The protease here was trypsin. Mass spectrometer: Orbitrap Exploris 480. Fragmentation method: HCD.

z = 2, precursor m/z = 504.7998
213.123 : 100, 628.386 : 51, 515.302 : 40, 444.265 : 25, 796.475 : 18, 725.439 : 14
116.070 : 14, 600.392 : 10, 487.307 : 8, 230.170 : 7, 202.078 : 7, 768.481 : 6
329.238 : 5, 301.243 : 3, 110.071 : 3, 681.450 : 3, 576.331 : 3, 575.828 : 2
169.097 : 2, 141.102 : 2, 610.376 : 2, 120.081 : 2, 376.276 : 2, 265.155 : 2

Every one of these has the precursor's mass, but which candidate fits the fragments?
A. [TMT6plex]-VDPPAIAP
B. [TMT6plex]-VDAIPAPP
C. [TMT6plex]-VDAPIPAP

Answer: B ([TMT6plex]-VDAIPAPP). Counting the matched b and y ions gives 3 for A, 8 for B and 5 for C.

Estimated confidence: high, 99%
Ion assignments: 213.123 y(2); 628.386 b(4); 515.302 b(3); 444.265 b(2); 796.475 b(6); 725.439 b(5); 116.070 y(1); 600.392 a(4); 487.307 a(3); 230.170 intact tag; 768.481 a(6); 329.238 b(1); 301.243 a(1); 169.097 internal-PA; 141.102 internal-PA-CO; 610.376 b(4)-H2O